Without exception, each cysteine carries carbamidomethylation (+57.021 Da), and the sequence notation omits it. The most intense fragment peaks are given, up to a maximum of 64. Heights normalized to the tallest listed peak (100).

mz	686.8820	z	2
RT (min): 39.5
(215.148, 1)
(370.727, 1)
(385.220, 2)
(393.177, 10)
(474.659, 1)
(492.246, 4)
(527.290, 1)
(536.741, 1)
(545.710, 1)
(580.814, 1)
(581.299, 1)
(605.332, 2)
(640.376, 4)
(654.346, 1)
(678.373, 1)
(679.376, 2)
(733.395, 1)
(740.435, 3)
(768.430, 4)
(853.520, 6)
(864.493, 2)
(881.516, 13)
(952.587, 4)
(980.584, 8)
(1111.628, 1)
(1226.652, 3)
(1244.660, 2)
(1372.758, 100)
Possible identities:
1) IREQLQIVMDK (0.99)
Formula: C59H105N17O18S | Theoretical neutral mass: 1371.7544 Da | Intensity explained: 92% | Bond coverage: 7 of 10 | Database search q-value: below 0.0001 | Measured neutral mass: 1371.749 Da | Stretches of unproven order: I1-Q4
Peak assignments: 393.177 y3 +MDK; 492.246 y4 +V; 605.332 y5 +I; 733.395 y6 +Q; 527.290 b4; 640.376 b5 +L; 768.430 b6 +Q; 881.516 b7 +I; 980.584 b8 +V; 1111.628 b9 +M; 1226.652 b10 +D; 864.493 b7-NH3; 740.435 a6; 853.520 a7; 952.587 a8; 678.373 prec-NH3++; 1372.758 prec

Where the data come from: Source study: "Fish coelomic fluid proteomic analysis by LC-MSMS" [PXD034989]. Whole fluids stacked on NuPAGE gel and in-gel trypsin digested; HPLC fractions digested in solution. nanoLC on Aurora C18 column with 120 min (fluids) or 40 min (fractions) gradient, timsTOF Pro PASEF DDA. Enzyme: trypsin. Instrument used: timsTOF Pro.